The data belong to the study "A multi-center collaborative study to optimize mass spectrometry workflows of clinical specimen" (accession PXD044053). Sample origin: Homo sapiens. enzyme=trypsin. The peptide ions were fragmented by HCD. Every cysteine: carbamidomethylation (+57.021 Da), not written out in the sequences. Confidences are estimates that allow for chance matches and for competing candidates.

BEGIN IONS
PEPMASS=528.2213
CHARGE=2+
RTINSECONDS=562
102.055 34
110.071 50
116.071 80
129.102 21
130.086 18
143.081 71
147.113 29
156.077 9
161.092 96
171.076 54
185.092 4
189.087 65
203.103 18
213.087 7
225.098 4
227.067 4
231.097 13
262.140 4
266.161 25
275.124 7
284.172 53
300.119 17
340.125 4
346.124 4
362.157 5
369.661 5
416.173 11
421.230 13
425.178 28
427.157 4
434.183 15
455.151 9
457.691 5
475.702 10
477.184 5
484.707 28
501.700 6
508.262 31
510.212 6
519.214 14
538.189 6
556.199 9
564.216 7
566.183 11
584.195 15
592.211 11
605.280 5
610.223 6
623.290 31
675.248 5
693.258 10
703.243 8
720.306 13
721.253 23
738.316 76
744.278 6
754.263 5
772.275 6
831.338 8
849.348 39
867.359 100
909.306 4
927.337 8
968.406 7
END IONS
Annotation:
- 102.06: imm E
- 110.07: imm H
- 129.10: y1-H2O
- 130.09: y1-NH3
- 147.11: y1
- 161.09: a2
- 171.08: b2-H2O
- 189.09: b2
- 203.10: TE-CO internal
- 213.09: TE-H2O internal
- 225.10: SH internal
- 231.10: TE internal
- 266.16: y2-H2O
- 275.12: HH internal
- 284.17: y2
- 300.12: b3-H2O
- 340.13: DSH internal
- 346.12: TED internal
- 362.16: SHH internal
- 369.66: y6++
- 421.23: y3
- 425.18: y7-H2O++
- 434.18: y7++
- 455.15: DDSH internal
- 475.70: y8-H2O++
- 477.18: DSHH internal
- 484.71: y8++
- 508.26: y4
- 519.21: prec-H2O++
- 605.28: y5-H2O
- 623.29: y5
- 720.31: y6-H2O
- 738.32: y6
- 744.28: a7
- 754.26: b7-H2O
- 772.28: b7
- 849.35: y7-H2O
- 867.36: y7
- 968.41: y8
Call: STEDDSHHK, secure, 99%
Chemical formula: C41H62N14O19
Calculated monoisotopic mass: 1054.4316 Da
Precursor mass error: -3.3 ppm
Explained intensity: 74%
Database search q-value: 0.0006
Organism: Homo sapiens
Residues the ladder does not order: none